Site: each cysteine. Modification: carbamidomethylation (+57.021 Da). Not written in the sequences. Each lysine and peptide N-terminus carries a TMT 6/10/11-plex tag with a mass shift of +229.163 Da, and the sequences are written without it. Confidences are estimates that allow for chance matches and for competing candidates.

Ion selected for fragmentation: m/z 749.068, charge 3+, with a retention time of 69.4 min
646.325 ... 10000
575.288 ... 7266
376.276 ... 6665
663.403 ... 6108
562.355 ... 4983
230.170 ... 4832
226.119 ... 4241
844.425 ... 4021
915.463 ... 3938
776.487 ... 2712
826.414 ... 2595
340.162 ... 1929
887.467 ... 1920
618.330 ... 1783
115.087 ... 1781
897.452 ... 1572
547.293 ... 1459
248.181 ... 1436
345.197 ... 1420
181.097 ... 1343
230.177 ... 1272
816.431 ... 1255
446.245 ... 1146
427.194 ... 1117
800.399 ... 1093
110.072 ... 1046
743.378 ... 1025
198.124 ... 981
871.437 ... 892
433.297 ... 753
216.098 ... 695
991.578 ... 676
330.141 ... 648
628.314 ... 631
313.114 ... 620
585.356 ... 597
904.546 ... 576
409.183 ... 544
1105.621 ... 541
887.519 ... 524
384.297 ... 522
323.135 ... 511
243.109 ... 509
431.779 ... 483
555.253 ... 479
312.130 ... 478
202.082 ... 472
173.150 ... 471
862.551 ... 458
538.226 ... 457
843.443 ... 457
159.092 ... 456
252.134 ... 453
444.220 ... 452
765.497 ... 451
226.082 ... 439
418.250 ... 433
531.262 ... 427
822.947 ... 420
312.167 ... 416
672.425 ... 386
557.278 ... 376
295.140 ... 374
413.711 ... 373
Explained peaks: y1 +K 376.276; y2 +W 562.355; y3 +T 663.403; y4 +L 776.487; y5 +Q 904.546; y6 +S 991.578; y7 +N 1105.621; b1 +D 345.197; b2 +T 446.245; b3 +E 575.288; b4 +A 646.325; b5 +P 743.378; b6 +T 844.425; b7 +A 915.463; y5-NH3 887.519; b3-H2O 557.278; b4-H2O 628.314; b6-H2O 826.414; b7-H2O 897.452; a2 418.250; a3 547.293; a4 618.330; a6 816.431; a7 887.467; int(PQ-CO) 198.124; int(NS) 202.082; int(SQ) 216.098; int(PQ) 226.119; int(QN) 243.109; int(QNS-H2O) 312.130; int(QNS) 330.141; int(PQN) 340.162; int(PQNS) 427.194; int(PQNSQ) 555.253; imm W 159.092; tag ion 230.170
Sequences that fit:
1) DTEAPTAPQNSQLTWK - 0.99
Mods: only the fixed ones; Formula: C93[13C]8H159N23[15N]2O32; Monoisotopic mass: 2244.1792 Da; Explained intensity: 81%; Cleavages seen: 14 of 15; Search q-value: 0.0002; Protein match: Striatin-3 (STRN3, Q13033); Precursor neutral mass: 2244.182 Da; Stretches of unproven order: P8-Q9

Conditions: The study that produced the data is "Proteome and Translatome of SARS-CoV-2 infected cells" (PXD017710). Sample origin: Homo sapiens. Recorded for this sample: run type: fraction series; material: cells; fraction: 4. Cleavage enzyme: trypsin. The measurements used Q Exactive HF as the mass spectrometer and HCD for fragmentation.